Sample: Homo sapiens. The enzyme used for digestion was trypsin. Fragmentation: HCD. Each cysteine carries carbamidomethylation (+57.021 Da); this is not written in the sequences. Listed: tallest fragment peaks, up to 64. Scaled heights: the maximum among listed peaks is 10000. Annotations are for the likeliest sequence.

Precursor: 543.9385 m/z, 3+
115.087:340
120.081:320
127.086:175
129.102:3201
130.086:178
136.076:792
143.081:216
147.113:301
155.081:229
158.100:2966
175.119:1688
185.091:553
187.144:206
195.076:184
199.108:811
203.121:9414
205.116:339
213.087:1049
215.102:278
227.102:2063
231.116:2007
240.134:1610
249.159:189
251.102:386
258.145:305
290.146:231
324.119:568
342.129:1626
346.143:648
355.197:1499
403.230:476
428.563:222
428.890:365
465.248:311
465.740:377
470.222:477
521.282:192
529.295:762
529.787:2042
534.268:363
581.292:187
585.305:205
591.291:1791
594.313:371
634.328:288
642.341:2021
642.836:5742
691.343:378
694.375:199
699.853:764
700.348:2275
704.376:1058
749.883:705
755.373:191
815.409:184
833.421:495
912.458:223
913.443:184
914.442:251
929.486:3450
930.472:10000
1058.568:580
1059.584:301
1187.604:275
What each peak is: y1 at 175.119 | y2 at 290.146 | y3 at 403.230 | y4 at 534.268 | y5 at 591.291 | y6 at 704.376 | y7 at 833.421 | y8 at 930.472 | y8^2+ at 465.740 | y9 at 1058.568 | y9^2+ at 529.787 | y10 at 1187.604 | y10^2+ at 594.313 | y11^2+ at 642.836 | y11^3+ at 428.890 | y12^2+ at 700.348 | y13^2+ at 749.883 | b2 at 231.116 | b3 at 346.143 | y7-H2O at 815.409 | y8-H2O at 912.458 | y8-NH3 at 913.443 | y10-H2O^2+ at 585.305 | y12-H2O^2+ at 691.343 | a2 at 203.121 | internal DP-CO at 185.091 | internal PE-CO at 199.108 | internal DP at 213.087 | internal VD at 215.102 | internal PE at 227.102 | internal EK-H2O at 240.134 | internal EK at 258.145 | internal DPE-H2O at 324.119 | internal DPE at 342.129 | internal PEK at 355.197 | internal DPEK at 470.222 | internal PEKPQ[Deamidated] at 581.292 | internal PEKPQ[Deamidated]L at 694.375
Match: MVDPEKPQ[Deamidated]LGMIDR
ID confidence: very high
Mods: deamidation on Q8
Formula: C69H116N18O23S2
Theoretical neutral mass: 1628.7902 Da
Error: +2.1 ppm
Cleavages seen: 13 of 13
Taxon: Homo sapiens